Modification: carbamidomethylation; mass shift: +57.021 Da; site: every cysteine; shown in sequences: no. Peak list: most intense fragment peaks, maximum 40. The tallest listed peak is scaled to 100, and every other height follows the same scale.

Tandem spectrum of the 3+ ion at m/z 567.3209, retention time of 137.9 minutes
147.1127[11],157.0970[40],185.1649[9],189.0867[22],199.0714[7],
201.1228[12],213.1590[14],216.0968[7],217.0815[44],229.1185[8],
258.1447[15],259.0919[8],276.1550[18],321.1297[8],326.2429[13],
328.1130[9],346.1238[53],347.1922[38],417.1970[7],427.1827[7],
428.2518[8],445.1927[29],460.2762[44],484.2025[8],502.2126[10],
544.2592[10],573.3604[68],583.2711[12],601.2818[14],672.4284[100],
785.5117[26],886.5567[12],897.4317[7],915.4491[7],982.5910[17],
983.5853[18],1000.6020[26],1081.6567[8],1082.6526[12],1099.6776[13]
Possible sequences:
* GVSEEVVNTLVLLAEK, probability 99%
Modifications: none | Bond coverage: 12 of 15 | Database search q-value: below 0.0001 | Source protein: ATP synthase subunit delta (atpH, Q6MGM4) | Organism: Bdellovibrio bacteriovorus | Observed mass: 1698.941 Da
Assignments:
147.1127[11] = y1,157.0970[40] = b2,185.1649[9] = int. LV-CO,189.0867[22] = int. SE-CO,199.0714[7] = int. SE-H2O,
201.1228[12] = int. EV-CO,213.1590[14] = int. LV,216.0968[7] = int. NT,217.0815[44] = int. SE,229.1185[8] = int. EV,
258.1447[15] = y2-H2O,259.0919[8] = int. EE,276.1550[18] = y2,321.1297[8] = unassigned,326.2429[13] = int. LVL,
328.1130[9] = int. SEE-H2O,346.1238[53] = int. SEE,347.1922[38] = y3,417.1970[7] = unassigned,427.1827[7] = unassigned,
428.2518[8] = int. VNTL,445.1927[29] = int. VSEE,460.2762[44] = y4,484.2025[8] = b5-H2O,502.2126[10] = b5,
544.2592[10] = unassigned,573.3604[68] = y5,583.2711[12] = b6-H2O,601.2818[14] = b6,672.4284[100] = y6,
785.5117[26] = y7,886.5567[12] = y8,897.4317[7] = b9-H2O,915.4491[7] = b9,982.5910[17] = y9-H2O,
983.5853[18] = y9-NH3,1000.6020[26] = y9,1081.6567[8] = y10-H2O,1082.6526[12] = y10-NH3,1099.6776[13] = y10

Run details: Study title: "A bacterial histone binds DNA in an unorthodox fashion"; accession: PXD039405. The sample: organism: Bdellovibrio bacteriovorus; material: cells; extract: whole cell extract; method: Q Exactive, HCD, 120 min gradient. Digest: trypsin. Fragmentation | HCD.